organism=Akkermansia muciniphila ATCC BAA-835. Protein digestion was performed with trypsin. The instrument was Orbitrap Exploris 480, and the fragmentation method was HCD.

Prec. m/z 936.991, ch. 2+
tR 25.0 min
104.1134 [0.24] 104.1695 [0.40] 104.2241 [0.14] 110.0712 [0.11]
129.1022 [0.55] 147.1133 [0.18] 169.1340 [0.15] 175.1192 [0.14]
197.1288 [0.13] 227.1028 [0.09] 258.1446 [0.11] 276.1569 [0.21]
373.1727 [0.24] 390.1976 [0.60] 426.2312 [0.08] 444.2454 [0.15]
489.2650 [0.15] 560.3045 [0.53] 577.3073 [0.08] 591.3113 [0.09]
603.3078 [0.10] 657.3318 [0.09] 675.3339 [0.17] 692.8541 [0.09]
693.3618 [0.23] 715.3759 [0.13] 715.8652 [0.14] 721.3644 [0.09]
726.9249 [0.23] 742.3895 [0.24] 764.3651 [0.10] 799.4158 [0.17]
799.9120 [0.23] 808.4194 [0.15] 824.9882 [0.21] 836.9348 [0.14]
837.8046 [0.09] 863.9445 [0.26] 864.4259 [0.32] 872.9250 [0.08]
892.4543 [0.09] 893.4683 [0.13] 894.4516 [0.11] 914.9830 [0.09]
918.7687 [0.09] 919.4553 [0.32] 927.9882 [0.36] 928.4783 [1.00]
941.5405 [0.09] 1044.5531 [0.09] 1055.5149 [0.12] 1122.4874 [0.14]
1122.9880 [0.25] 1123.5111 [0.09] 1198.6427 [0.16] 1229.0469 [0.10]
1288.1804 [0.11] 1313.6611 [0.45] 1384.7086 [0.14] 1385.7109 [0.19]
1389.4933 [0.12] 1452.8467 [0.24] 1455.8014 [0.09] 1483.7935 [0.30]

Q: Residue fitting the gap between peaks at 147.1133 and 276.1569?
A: The two peaks differ by 129.0436; this matches glutamate (E), residue mass 129.0426.

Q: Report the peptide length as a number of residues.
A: 16 residues long.

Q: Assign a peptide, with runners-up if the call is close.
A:
* SLKDVLREQEDAVNEK, probability 99%

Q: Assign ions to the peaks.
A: y1-H2O (129.1022), y1 (147.1133), y2-H2O (258.1446), y2 (276.1569), y3-NH3 (373.1727), y3 (390.1976), b4-H2O (426.2312), b4 (444.2454), y4 (489.2650), y5 (560.3045), b10-NH3^2 (591.3113), b11^2 (657.3318), y6 (675.3339), b12^2 (692.8541), y12^2 (715.3759), b13^2 (742.3895), y13-NH3^2 (764.3651), b14^2 (799.4158), b14^2 isotope (799.9120), y14^2 (836.9348), b15^2 (863.9445), y15^2 (893.4683), precursor-H2O^2 (927.9882), precursor-NH3^2 (928.4783), b8 (941.5405), b10 (1198.6427), b11 (1313.6611), b12 (1384.7086), b12 isotope (1385.7109), b13 (1483.7935)

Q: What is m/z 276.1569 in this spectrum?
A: For m/z 276.1569, the assignment is y2: the last 2 residues (EK), charge 1+.

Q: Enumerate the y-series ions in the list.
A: y1, y2, y3, y4, y5, y6, y12, y14 and y15.